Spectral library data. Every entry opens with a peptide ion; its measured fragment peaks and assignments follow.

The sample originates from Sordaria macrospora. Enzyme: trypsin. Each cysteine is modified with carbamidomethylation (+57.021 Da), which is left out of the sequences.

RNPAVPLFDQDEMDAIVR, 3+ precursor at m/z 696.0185
173.128 = 10.4
175.119 = 11.2 <y1>
183.148 = 11.6 <int(PL-CO)>
201.123 = 12.1
211.143 = 10.6 <int(PL)>
244.093 = 5.2 <int(DQ)>
263.104 = 4.4 <int(FD)>
271.152 = 6.5 <b2>
274.186 = 9.9 <y2>
314.208 = 3.9
334.176 = 4.3
336.182 = 8.3
358.212 = 1.8 <int(PLF)>
387.272 = 5.3 <y3>
390.211 = 2.8
401.243 = 2.0
415.144 = 4.6
439.240 = 12.7 <b4>
448.263 = 3.4 <b8^2>
458.308 = 20.3 <y4>
473.241 = 13.7 <int(PLFD)>
490.266 = 2.1
491.256 = 8.8
506.189 = 2.0 <int(FDQD)>
510.315 = 36.0 <a5>
529.749 = 3.7 <y9-H2O^2>
538.309 = 100.0 <b5>
557.224 = 3.5
573.333 = 19.1 <y5>
601.297 = 4.0 <int(PLFDQ)>
604.341 = 20.1
635.362 = 6.8 <b6>
669.351 = 12.7
703.414 = 2.6
704.374 = 26.5 <y6>
716.320 = 5.7 <int(PLFDQD)>
720.453 = 18.5 <a7>
748.445 = 43.8 <b7>
774.869 = 1.9 <y13^2>
775.376 = 4.0
815.405 = 7.2 <y7-H2O>
833.415 = 31.6 <y7>
867.515 = 7.5 <a8>
874.474 = 11.8
895.503 = 11.6 <b8>
899.529 = 4.9
914.456 = 1.8
931.494 = 36.3
948.446 = 38.7 <y8>
957.441 = 5.7
1010.537 = 14.4 <b9>
1030.568 = 12.7
1031.559 = 8.9
1058.494 = 1.8 <y9-H2O>
1059.476 = 10.9 <y9-NH3>
1076.505 = 15.4 <y9>
1174.521 = 1.8
1191.526 = 25.8 <y10>
1201.642 = 1.8
1254.623 = 1.8
1321.561 = 2.6 <y11-NH3>
1338.588 = 16.5 <y11>
1452.666 = 2.9
1548.718 = 4.9 <y13>
Posterior probability: 99%

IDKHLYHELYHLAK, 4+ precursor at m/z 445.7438
129.102 = 100.0 <y1-H2O>
130.086 = 32.6 <y1-NH3>
136.076 = 56.4 <Imm-Y>
147.113 = 44.1 <y1>
175.119 = 11.2
183.113 = 12.4
191.118 = 9.6
200.139 = 9.7 <y2-H2O>
201.123 = 16.1 <a2>
209.092 = 11.1
218.150 = 43.2 <y2>
223.155 = 21.1
226.119 = 21.5
229.119 = 9.3 <b2>
231.124 = 27.0
244.129 = 11.6
249.159 = 36.6
251.150 = 42.0
273.133 = 10.2
301.129 = 21.2
308.175 = 36.1
331.234 = 31.8 <y3>
360.029 = 28.1
363.173 = 9.3
396.203 = 12.8
414.213 = 34.3 <int(HLY)>
468.292 = 21.6 <y4>
476.259 = 12.7 <b4-H2O>
494.271 = 9.0 <b4>
518.291 = 12.0
543.253 = 17.9 <int(LYHE)>
556.629 = 15.0
615.347 = 51.4
631.356 = 33.4 <y5>
655.327 = 13.6
657.337 = 14.7
669.326 = 9.2
672.371 = 23.3
680.315 = 29.1
712.880 = 9.9
725.865 = 8.5
744.442 = 24.1 <y6>
745.435 = 9.1
793.406 = 10.4
794.397 = 31.3
855.475 = 14.5 <y7-H2O>
873.483 = 25.8 <y7>
923.436 = 13.4
956.458 = 25.2
1008.519 = 10.3 <a8>
1010.536 = 44.4 <y8>
1036.521 = 21.2 <b8>
1065.527 = 9.9
1093.519 = 14.8
1149.600 = 11.4 <b9>
1173.593 = 12.9
1199.575 = 25.9
1221.624 = 10.7
1336.641 = 29.3
1421.735 = 13.2
1423.749 = 70.6 <y11>
1648.849 = 8.9 <y13-H2O>
1666.868 = 34.9 <y13>
1779.961 = 26.8 <parent>
Posterior probability: 99%

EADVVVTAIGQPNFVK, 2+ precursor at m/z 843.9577
147.112 = 7.8 <y1>
171.148 = 3.6 <int(VV-CO)>
183.076 = 6.3 <b2-H2O>
187.107 = 6.8 <int(DV-CO)>
187.143 = 10.4
199.143 = 8.7 <int(VV)>
212.102 = 8.0 <int(PN)>
215.102 = 5.1 <int(DV)>
215.138 = 16.8
229.118 = 7.9
243.133 = 9.4
246.180 = 6.0 <y2>
286.139 = 9.3 <int(ADV)>
298.103 = 29.1 <b3-H2O>
300.155 = 3.8
308.159 = 3.6
314.171 = 5.2 <int(DVV)>
316.114 = 43.7 <b3>
326.171 = 14.0
330.163 = 3.7
344.180 = 9.4
359.171 = 19.5 <int(PNF)>
369.178 = 21.4
370.171 = 6.9
385.207 = 9.7 <int(ADVV)>
387.186 = 21.1 <a4>
392.229 = 4.4
393.248 = 11.0 <y3>
397.172 = 25.2 <b4-H2O>
415.182 = 45.8 <b4>
432.246 = 15.2
458.236 = 12.4 <int(PNFV)>
469.230 = 4.1
486.254 = 10.4 <a5>
496.238 = 11.4 <b5-H2O>
514.250 = 38.3 <b5>
531.312 = 11.7
569.256 = 7.8
586.321 = 3.6
604.344 = 100.0 <y5>
613.319 = 7.9 <b6>
668.322 = 11.0
686.333 = 10.7
715.388 = 16.1
732.392 = 3.9 <y6>
767.387 = 6.2 <b8-H2O>
772.402 = 3.5 <y7-NH3>
785.397 = 4.1 <b8>
789.424 = 69.8 <y7>
814.499 = 7.0
901.533 = 13.2
902.506 = 45.3 <y8>
973.547 = 30.6 <y9>
1002.581 = 8.1
1074.591 = 57.1 <y10>
1116.608 = 10.6
1131.578 = 3.9
1173.665 = 50.0 <y11>
1214.619 = 5.1
1231.641 = 24.1
1272.707 = 10.8
1273.732 = 38.5
1344.717 = 7.5
1445.777 = 3.3
Posterior probability: 99%

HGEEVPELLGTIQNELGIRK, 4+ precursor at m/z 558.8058
159.076 = 1.4 <int(GT)>
159.091 = 3.6
163.951 = 1.6
169.904 = 1.6
171.112 = 1.8 <int(LG)>
173.128 = 1.8
175.118 = 4.1
187.143 = 4.9 <int(TI-CO)>
195.087 = 12.7 <b2>
197.130 = 2.2
199.108 = 10.8 <int(PE-CO)>
199.180 = 13.7 <int(LL-CO)>
210.025 = 2.8
215.138 = 4.0 <int(TI)>
226.080 = 2.1
226.155 = 4.0
227.102 = 29.5 <int(PE)>
227.175 = 7.3 <int(LL)>
228.133 = 1.8
242.149 = 5.9 <int(IQ)>
243.133 = 2.0 <int(EL)>
254.151 = 12.6
272.163 = 1.5
303.212 = 10.7 <y2>
306.119 = 6.5 <b3-H2O>
324.129 = 4.5 <b3>
339.245 = 2.2
340.186 = 10.0 <int(PEL)>
343.198 = 2.4 <int(TIQ)>
345.224 = 2.9
363.452 = 1.7
435.168 = 2.2
453.171 = 41.9 <b4>
458.307 = 2.0
470.758 = 2.2 <y8-NH3^2>
473.319 = 24.4 <y4>
486.305 = 6.2
524.247 = 21.5 <a5>
534.228 = 3.1 <b5-H2O>
542.259 = 3.0
552.241 = 100.0 <b5>
586.406 = 17.7 <y5>
593.330 = 3.2
615.349 = 4.8
660.380 = 3.9
662.362 = 2.7
671.891 = 1.1
715.441 = 10.8 <y6>
773.453 = 3.6
778.334 = 79.3 <b7>
812.449 = 4.9 <y7-NH3>
821.445 = 3.8
829.487 = 45.4 <y7>
852.472 = 2.4
891.419 = 42.1 <b8>
940.507 = 16.9 <y8-NH3>
957.543 = 41.1 <y8>
1070.619 = 7.1 <y9>
1094.574 = 2.7
1228.692 = 34.9 <y11>
1341.771 = 8.2 <y12>
1601.179 = 3.2
1820.093 = 3.3
2129.221 = 3.3
Posterior probability: 99%

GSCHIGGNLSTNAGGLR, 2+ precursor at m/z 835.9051
133.043 = 1.6 <Imm-C(cam)>
175.118 = 2.9 <y1>
223.155 = 3.0 <int(HI-CO)>
251.150 = 3.0 <int(HI)>
270.100 = 1.2 <int(CH-CO)>
287.080 = 1.5 <b3-H2O>
298.096 = 2.4 <int(CH)>
351.139 = 3.2
396.144 = 1.6
397.127 = 1.0
402.245 = 2.1 <y4>
411.179 = 1.2 <int(CHI)>
414.154 = 12.8 <a4>
424.140 = 1.9 <b4-H2O>
442.149 = 23.0 <b4>
473.282 = 1.9 <y5>
509.226 = 1.0
527.239 = 15.5 <a5>
537.223 = 1.6 <b5-H2O>
555.233 = 21.2 <b5>
584.259 = 1.2 <a6>
587.325 = 2.2 <y6>
612.253 = 4.2 <b6>
654.302 = 1.4
669.280 = 1.6 <b7>
683.862 = 11.0 <y14^2>
688.377 = 3.6 <y7>
763.875 = 3.9 <y15^2>
775.406 = 9.8 <y8>
783.316 = 3.5 <b8>
786.917 = 1.5
807.394 = 1.1 <y16^2>
818.384 = 2.1
826.898 = 6.3 <parent-H2O^2>
868.408 = 1.0 <a9>
888.489 = 6.5 <y9>
896.400 = 3.7 <b9>
1002.533 = 4.9 <y10>
1059.553 = 15.3 <y11>
1098.560 = 2.1 <y12-H2O>
1099.544 = 4.3 <y12-NH3>
1116.571 = 100.0 <y12>
1212.630 = 1.4 <y13-NH3>
1229.657 = 33.3 <y13>
1269.556 = 1.2 <b13>
1366.718 = 4.4 <y14>
Posterior probability: 99%